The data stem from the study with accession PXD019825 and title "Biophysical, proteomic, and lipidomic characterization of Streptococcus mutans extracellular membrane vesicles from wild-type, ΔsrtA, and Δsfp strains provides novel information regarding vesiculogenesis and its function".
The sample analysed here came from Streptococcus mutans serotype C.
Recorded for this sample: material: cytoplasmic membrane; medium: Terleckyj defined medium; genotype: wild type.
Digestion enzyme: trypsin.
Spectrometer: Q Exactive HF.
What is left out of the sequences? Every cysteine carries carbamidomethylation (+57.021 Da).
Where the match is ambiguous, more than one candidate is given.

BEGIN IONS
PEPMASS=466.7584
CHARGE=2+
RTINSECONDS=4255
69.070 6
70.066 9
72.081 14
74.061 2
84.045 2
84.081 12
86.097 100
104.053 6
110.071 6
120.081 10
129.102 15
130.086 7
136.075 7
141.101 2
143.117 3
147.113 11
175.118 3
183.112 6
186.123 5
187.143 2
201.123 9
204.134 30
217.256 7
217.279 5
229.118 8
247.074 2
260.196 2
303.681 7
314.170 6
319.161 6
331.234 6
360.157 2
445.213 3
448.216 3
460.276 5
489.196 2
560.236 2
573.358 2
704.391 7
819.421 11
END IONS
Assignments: [(147.113, "y1 +K"), (260.196, "y2 +L"), (331.234, "y3 +A"), (460.276, "y4 +E"), (573.358, "y5 +L"), (819.421, "y7 +DM"), (229.118, "b2 +ID"), (360.157, "b3 +M"), (129.102, "y1-18"), (130.086, "y1-17"), (201.123, "a2"), (247.074, "DM internal"), (314.170, "LEA internal"), (445.213, "MLEA internal"), (84.045, "imm(E-18)"), (84.081, "imm(K-17)"), (86.097, "imm(L/I)"), (104.053, "imm(M)")]
Likeliest peptide: IDMLEALK (probable)
Modifications: none
Calculated mass: 931.5049 Da
Backbone bonds with an ion: 7 of 7
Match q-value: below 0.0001
Measured neutral mass: 931.502 Da
Residues whose order the peaks leave open: none